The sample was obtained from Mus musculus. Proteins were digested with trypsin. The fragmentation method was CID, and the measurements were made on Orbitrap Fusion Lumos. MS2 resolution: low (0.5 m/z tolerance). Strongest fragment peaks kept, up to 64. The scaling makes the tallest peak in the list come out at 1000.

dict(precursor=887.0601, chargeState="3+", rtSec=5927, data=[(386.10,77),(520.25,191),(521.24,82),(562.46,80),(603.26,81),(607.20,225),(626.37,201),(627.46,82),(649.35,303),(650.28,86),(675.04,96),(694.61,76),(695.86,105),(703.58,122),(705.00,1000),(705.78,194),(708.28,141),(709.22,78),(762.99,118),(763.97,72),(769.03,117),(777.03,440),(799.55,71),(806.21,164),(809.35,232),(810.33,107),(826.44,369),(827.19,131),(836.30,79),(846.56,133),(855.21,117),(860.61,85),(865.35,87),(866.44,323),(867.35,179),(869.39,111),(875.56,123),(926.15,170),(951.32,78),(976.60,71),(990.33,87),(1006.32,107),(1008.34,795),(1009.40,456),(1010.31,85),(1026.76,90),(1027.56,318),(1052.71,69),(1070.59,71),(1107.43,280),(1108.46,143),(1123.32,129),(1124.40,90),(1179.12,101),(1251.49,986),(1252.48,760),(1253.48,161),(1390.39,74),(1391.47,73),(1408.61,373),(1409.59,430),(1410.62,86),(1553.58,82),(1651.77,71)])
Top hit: [TMT6plex]-GSFQC[Carbamidomethyl]GPC[Carbamidomethyl]QPGFVGDQTSGC[Carbamidomethyl]QR (0.99)
Calculated monoisotopic mass: 2658.1576 Da
Error: +0.3 ppm
Intensity explained: 74%
Cleavages seen: 14 of 21
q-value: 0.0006
Neutral mass: 2658.158 Da
Order taken from the database: G1-Q4, P7-C8, P10-G11, G19-C20, Q21-R22
Assigned peaks: 520.25 y4 | 562.46 b8^2 | 607.20 y5 | 626.37 b9^2 | 649.35 b4 | 650.28 b4 M+1 | 695.86 y13-H2O^2 | 703.58 b11^2 | 705.00 y13^2 | 708.28 y6 | 709.22 y6 M+1 | 769.03 y14^2 | 777.03 b12^2 | 809.35 b5 | 810.33 b5 M+1 | 826.44 b13^2 | 836.30 y7 | 855.21 b14^2 | 866.44 b6 | 867.35 b6 M+1 | 926.15 y17^2 | 951.32 y8 | 976.60 b16^2 | 990.33 y9-H2O | 1006.32 y18^2 | 1008.34 y9 | 1009.40 y9 M+1 | 1070.59 b18^2 | 1107.43 y10 | 1108.46 y10 M+1 | 1123.32 b8 | 1124.40 b8 M+1 | 1179.12 b20^2 | 1251.49 b9 | 1252.48 b9 M+1 | 1408.61 y13 | 1651.77 b13